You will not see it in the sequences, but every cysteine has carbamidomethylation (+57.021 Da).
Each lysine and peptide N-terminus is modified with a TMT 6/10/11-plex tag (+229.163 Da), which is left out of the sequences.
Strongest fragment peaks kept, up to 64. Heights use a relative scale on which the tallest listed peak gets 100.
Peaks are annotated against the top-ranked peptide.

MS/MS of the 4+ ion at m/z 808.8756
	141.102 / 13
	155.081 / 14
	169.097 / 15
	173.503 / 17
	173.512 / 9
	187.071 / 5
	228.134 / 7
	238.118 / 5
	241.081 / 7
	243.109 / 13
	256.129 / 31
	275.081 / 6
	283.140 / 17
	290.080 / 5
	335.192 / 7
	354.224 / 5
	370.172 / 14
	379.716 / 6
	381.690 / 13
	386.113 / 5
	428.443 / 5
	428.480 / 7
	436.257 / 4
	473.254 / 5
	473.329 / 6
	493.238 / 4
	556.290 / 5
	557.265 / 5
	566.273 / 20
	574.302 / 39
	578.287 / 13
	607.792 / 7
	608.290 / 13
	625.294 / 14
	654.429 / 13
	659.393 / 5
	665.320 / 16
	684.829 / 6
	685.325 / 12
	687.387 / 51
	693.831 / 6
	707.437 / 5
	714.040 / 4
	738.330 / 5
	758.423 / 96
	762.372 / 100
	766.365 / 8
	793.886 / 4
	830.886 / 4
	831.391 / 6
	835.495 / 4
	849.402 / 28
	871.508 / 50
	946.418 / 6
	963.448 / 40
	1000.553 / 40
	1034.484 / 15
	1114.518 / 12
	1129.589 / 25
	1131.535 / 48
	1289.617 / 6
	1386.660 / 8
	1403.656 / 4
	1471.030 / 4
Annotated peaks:
mz,ion
578.287,y5
665.320,y6 +S
762.372,y7 +P
381.690,y7(2+)
849.402,y8 +S
963.448,y9 +N
1034.484,y10 +A
1131.535,y11 +P
566.273,y11(2+)
1386.660,y14 +PGT
693.831,y14(2+)
473.254,b2 +DQ
574.302,b3 +T
687.387,b4 +I
758.423,b5 +A
871.508,b6 +L
1000.553,b7 +E
1129.589,b8 +E
1289.617,b9 +C
1403.656,b10 +N
831.391,y8-H2O
946.418,y9-NH3
1114.518,y11-NH3
557.265,y11-H2O(2+)
607.792,y12-H2O(2+)
684.829,y14-H2O(2+)
685.325,y14-NH3(2+)
556.290,b3-H2O
659.393,a4
141.102,int(PA-CO)
155.081,int(PG)
169.097,int(PA)
187.071,int(EG)
238.118,int(PGT-H2O)
243.109,int(NQ)
256.129,int(PGT)
275.081,int(CN)
283.140,int(PAN)
290.080,int(EC)
370.172,int(PANS)
Matches:
  DQTIALEECNQEGEPGTPANSPSSTSQR (0.99)
Molecular formula: C127[13C]4H211N38[15N]O54S
Precursor error: -1.7 ppm
Intensity explained: 83%
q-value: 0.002
Protein: Immunoglobulin superfamily member 1 (IGSF1, Q8N6C5)
Position in protein: 1300-1327
Species: Homo sapiens
Neutral mass: 3231.473 Da
Stretches of unproven order: D1-Q2, Q11-E14, P15-T17, S24-R28

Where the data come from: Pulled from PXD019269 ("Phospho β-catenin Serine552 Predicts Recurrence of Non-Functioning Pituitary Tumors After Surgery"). Species: Homo sapiens. Sample details: material: pituitary tumour tissue; clinical group: non-functioning pituitary tumour; extract: TiO2 phosphopeptide enrichment; tmt channels: non-invasive/non-recurrent (126), invasive (127, 129), recurrent (130); fraction: bRPLC fraction 1. Protein digestion was performed with trypsin. Mass spectrometer: LTQ Orbitrap. Fragmentation method: HCD.